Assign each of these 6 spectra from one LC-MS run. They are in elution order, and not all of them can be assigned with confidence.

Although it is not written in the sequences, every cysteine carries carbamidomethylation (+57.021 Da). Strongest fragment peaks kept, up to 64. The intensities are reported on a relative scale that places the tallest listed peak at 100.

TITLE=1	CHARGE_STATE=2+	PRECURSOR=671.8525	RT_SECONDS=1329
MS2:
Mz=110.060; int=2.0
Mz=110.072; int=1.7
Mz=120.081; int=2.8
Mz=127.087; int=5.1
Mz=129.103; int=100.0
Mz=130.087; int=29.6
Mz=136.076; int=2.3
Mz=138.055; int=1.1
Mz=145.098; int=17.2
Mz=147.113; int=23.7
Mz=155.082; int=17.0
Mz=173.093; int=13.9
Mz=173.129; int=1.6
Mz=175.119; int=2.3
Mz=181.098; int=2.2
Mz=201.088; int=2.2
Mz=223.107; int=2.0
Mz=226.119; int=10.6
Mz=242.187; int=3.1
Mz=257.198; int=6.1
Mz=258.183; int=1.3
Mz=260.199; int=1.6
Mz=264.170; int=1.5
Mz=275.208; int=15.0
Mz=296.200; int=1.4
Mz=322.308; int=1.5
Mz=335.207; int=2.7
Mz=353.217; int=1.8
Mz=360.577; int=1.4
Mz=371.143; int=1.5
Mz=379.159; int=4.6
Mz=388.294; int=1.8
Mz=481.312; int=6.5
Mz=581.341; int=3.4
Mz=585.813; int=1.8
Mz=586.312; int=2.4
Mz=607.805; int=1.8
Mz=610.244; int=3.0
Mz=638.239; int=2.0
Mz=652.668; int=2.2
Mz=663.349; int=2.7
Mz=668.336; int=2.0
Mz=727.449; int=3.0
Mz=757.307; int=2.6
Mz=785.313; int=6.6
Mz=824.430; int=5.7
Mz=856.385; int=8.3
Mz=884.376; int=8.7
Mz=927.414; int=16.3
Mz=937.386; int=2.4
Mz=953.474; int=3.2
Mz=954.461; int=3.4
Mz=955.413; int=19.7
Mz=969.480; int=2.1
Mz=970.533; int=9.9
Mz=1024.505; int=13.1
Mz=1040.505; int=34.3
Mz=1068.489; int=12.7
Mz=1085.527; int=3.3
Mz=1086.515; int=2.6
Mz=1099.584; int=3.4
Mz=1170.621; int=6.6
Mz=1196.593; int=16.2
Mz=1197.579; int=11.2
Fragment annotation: Imm-F (120.081), y1-18 (129.103), y1-17 (130.087), a2 (145.098), y1 (147.113), b2-18 (155.082), b2 (173.093), internal AE (201.088), b3-18 (226.119), internal LK (242.187), y2-18 (257.198), y2-17 (258.183), y2 (275.208), y3 (388.294), y10^2+ (585.813), y10^2+ M+1 (586.312), a6 (610.244), b6 (638.239), precursor-17^2+ (663.349), b7 (785.313), a8 (856.385), b8 (884.376), a9 (927.414), b9 (955.413), y8 (970.533), a10 (1040.505), b10 (1068.489), y9 (1099.584), y10 (1170.621), b11 (1196.593)
Call: ATAENEFVALKK plus a sodium ion in place of a proton (+21.982 Da), site not determined 0.90

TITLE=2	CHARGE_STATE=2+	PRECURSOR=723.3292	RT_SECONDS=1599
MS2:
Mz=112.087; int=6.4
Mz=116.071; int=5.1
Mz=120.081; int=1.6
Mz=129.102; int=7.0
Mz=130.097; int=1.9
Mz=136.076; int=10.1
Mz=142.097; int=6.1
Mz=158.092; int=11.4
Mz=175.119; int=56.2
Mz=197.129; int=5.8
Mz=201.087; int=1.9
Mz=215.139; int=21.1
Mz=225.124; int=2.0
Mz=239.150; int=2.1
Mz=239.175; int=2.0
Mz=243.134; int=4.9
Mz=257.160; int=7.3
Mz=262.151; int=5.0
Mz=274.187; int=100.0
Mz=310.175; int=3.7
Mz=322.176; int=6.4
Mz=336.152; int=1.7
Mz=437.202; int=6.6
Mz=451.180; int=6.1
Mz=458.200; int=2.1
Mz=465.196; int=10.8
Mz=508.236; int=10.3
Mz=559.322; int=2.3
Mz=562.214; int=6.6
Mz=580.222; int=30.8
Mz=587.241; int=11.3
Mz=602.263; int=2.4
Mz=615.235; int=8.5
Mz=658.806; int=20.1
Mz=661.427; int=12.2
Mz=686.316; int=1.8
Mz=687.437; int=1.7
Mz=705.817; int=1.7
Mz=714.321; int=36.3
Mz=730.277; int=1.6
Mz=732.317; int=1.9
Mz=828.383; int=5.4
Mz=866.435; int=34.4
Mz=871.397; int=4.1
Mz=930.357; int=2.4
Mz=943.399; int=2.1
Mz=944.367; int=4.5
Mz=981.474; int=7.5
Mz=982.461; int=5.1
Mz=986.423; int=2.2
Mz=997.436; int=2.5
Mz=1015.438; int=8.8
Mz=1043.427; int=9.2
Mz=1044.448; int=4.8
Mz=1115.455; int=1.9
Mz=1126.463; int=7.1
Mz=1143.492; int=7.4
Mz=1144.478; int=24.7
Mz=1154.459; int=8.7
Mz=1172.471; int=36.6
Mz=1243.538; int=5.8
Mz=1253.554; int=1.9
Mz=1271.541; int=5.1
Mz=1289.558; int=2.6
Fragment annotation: -
Call: unidentified

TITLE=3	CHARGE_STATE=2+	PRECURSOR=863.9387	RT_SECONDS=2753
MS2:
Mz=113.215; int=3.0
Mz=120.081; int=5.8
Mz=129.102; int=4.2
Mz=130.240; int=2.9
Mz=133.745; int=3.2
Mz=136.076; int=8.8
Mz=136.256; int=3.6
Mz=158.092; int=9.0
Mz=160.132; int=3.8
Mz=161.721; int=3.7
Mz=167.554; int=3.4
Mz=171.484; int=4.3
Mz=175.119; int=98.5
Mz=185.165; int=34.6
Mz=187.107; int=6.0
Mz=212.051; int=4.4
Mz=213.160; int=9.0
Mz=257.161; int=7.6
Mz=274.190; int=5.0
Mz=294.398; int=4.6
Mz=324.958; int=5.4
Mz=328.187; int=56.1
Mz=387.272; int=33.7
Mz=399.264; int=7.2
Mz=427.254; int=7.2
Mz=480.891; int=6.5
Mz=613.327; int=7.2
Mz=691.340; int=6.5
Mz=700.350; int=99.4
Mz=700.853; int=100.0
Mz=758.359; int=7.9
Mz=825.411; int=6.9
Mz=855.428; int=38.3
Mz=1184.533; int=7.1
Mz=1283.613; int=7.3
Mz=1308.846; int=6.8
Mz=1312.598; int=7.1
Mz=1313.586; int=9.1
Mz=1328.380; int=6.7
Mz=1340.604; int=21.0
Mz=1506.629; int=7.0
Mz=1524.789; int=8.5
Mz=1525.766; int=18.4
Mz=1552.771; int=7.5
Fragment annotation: Imm-Y (136.076), y1-17 (158.092), y1 (175.119), a2 (185.165), b2 (213.160), y2-17 (257.161), y2 (274.190), b3 (328.187), y3 (387.272), b4 (427.254), y12-18^2+ (691.340), y12^2+ (700.350), y12^2+ M+1 (700.853), precursor-17^2+ (855.428), y10-17 (1184.533), y11-17 (1283.613), b12 (1340.604), b14 (1552.771)
Call: VLDVVYNASNNELVR plus a sodium ion in place of a proton (+21.982 Da), site not determined 0.40

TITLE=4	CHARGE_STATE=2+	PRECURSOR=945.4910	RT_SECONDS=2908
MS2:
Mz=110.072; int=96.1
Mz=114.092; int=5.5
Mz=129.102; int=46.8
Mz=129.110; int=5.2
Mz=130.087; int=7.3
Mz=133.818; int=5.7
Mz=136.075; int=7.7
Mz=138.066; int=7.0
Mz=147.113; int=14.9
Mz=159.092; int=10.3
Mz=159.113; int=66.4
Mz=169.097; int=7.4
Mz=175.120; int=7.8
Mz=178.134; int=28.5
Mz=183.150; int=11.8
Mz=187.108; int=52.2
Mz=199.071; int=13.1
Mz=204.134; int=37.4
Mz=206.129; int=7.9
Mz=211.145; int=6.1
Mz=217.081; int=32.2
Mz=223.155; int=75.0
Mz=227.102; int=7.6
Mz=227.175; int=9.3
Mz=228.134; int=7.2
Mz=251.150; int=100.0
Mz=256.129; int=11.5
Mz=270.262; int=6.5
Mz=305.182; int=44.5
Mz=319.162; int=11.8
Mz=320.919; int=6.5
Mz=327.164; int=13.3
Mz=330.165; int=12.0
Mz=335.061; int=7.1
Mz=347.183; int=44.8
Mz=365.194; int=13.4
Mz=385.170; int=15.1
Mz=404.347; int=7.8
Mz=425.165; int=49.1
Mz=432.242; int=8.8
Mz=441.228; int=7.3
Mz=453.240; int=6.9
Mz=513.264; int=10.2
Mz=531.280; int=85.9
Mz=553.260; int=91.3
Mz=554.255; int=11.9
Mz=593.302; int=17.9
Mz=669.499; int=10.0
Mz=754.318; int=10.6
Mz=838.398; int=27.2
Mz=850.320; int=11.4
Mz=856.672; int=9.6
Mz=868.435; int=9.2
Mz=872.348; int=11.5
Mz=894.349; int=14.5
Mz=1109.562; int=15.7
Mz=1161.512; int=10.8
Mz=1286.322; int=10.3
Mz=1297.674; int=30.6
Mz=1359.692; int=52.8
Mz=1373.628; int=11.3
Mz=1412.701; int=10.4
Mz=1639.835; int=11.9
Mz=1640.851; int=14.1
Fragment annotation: Imm-H (110.072), y1-18 (129.102), y1-17 (130.087), y1 (147.113), y2-17 (187.108), y2 (204.134), a2 (223.155), internal PE (227.102), internal LI (227.175), internal LN (228.134), b2 (251.150), y3 (305.182), b3-18 (347.183), b3 (365.194), internal PETG (385.170), y5-18 (513.264), y5 (531.280), b5 (593.302), b7 (868.435), y11 (1297.674), b11 (1359.692), y12 (1412.701), y14 (1639.835), y14 M+1 (1640.851)
Call: HLNLDFQLIKDPETGK with a sodium ion in place of a proton (+21.982 Da); the site is not settled 0.90

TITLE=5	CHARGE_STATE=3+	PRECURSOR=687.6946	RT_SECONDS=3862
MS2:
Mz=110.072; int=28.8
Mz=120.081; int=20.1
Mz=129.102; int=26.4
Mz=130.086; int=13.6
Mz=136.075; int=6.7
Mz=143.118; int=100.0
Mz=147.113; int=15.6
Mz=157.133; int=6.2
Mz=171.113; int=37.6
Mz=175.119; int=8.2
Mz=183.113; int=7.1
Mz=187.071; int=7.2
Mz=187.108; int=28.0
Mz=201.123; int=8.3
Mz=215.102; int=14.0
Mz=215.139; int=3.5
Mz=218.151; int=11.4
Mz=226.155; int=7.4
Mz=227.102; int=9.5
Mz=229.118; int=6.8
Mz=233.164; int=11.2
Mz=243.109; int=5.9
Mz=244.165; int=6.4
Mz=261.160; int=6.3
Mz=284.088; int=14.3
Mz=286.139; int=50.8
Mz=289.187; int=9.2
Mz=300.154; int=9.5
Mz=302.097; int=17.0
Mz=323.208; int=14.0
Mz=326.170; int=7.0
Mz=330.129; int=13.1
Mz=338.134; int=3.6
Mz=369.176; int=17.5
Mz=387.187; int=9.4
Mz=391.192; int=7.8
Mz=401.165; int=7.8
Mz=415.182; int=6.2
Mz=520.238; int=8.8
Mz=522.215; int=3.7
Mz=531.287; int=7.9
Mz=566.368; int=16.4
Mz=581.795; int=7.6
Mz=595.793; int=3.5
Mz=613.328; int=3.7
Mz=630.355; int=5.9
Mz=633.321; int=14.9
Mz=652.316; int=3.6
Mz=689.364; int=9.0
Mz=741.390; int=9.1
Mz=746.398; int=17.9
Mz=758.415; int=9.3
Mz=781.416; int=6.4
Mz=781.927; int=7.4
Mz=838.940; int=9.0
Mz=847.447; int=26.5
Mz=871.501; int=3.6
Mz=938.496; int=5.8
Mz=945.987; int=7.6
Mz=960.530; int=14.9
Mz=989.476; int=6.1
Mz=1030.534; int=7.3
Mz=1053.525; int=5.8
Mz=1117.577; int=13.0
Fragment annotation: -
Call: no peptide assigned

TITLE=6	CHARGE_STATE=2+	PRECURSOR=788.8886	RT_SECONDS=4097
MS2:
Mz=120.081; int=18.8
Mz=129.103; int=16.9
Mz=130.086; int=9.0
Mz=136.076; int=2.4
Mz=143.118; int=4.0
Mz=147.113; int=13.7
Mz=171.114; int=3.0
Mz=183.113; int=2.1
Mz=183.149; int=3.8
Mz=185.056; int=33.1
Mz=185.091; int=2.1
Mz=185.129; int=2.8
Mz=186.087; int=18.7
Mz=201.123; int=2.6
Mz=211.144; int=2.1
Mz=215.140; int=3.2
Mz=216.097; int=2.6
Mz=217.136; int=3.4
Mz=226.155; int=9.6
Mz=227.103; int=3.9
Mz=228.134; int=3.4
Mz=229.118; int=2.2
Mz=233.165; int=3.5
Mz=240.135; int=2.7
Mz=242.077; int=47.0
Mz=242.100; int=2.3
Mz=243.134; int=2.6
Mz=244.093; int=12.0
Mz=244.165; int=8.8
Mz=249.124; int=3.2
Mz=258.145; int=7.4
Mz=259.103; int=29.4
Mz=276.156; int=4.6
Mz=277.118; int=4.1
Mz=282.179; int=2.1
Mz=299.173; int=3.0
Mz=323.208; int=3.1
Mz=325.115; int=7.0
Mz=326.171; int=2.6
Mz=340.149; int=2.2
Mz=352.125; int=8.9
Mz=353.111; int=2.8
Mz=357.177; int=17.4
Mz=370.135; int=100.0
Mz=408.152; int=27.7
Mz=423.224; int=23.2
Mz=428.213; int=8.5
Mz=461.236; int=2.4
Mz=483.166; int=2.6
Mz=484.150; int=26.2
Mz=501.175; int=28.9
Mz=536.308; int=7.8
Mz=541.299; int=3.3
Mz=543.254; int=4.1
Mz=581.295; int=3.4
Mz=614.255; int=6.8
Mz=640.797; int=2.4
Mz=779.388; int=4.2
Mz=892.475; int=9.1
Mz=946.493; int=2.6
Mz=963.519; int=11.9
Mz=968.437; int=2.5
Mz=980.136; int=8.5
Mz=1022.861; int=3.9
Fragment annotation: Imm-F (120.081), y1-18 (129.103), y1-17 (130.086), y1 (147.113), b2 (185.056), internal LA (185.129), internal GQ (186.087), internal EI-28 (215.140), internal NE-28 (216.097), internal IN (228.134), b3 (242.077), internal EI (243.134), internal NE (244.093), internal FE-28 (249.124), y2-18 (258.145), y2 (276.156), internal FE (277.118), internal AIN (299.173), b4-18 (352.125), b4-17 (353.111), internal INE (357.177), b4 (370.135), y3 (423.224), internal AINE (428.213), b5-18 (483.166), b5-17 (484.150), b5 (501.175), y4 (536.308), b6 (614.255), y6 (779.388), y7 (892.475), y8-17 (946.493), y8 (963.519)
Call: SN[-17.0265]GQMLAINEIFEK 0.70

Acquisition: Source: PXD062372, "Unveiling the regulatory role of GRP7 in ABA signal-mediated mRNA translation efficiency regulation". The origin of the sample is Arabidopsis thaliana. Recorded for this sample: material: seedlings, 3 days old; strain: Col-0; genotype: pACTIN2::FLAG-eL18y transgenic; extract: anti-FLAG immunoprecipitate; method: in-gel digest, nanoLC-MS/MS Q Exactive. The peptides result from digestion with trypsin. Frag. method: HCD.